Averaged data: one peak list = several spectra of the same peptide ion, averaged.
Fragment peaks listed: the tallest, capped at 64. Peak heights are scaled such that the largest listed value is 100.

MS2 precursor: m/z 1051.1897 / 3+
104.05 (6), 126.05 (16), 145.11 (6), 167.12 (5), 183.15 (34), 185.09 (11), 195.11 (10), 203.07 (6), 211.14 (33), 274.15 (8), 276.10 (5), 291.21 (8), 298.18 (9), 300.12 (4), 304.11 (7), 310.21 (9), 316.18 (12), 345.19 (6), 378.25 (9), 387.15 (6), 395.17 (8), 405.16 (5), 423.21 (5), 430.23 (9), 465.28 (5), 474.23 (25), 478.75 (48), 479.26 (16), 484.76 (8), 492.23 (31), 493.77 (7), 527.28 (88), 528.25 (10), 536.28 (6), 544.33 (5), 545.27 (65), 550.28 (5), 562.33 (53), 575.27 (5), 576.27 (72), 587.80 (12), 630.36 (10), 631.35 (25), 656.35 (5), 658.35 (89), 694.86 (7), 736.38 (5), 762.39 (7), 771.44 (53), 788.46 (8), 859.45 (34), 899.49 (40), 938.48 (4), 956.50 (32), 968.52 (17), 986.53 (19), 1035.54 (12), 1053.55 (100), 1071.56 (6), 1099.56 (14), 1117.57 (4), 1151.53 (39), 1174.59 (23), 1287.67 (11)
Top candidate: [+144.1021]-EAEALLQSMGLTTDSPIVPPPMS[+79.9663]PSSK[+144.1021] (0.99)
Mods: an iTRAQ 4-plex tag on the N-terminus, phosphorylation on S23 and an iTRAQ 4-plex tag on K27; Calculated monoisotopic mass: 3150.5473 Da; Explained intensity: 86%; Backbone bonds with an ion: 16 of 26; Order not shown by the fragments: T12-V18, P19-S23
Annotated peaks:
- immonium M, 104.05
- whole tag, 145.11
- internal PP-28, 167.12
- internal PI-28, 183.15
- internal SP, 185.09
- internal PP, 195.11
- internal DS, 203.07
- internal PI, 211.14
- b1, 274.15
- internal SMG, 276.10
- y1, 291.21
- internal SPI, 298.18
- internal DSP, 300.12
- internal TDS, 304.11
- internal PIV, 310.21
- y5-98^2, 316.18
- b2, 345.19
- y2, 378.25
- internal TTDS, 405.16
- internal PPPM, 423.21
- y7-98^2, 430.23
- y3, 465.28
- b3, 474.23
- y8-98^2, 478.75
- y9-98^2, 527.28
- b4, 545.27
- y4, 562.33
- y9^2, 576.27
- a5, 630.36
- y5-98, 631.35
- b5, 658.35
- y6-98, 762.39
- b6, 771.44
- y7-98, 859.45
- b7, 899.49
- y8-98, 956.50
- b8-18, 968.52
- b8, 986.53
- y9-98, 1053.55
- b9-18, 1099.56
- b9, 1117.57
- y9, 1151.53
- b10, 1174.59
- b11, 1287.67

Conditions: Sample: Mus musculus. Spectra were acquired by HCD fragmentation.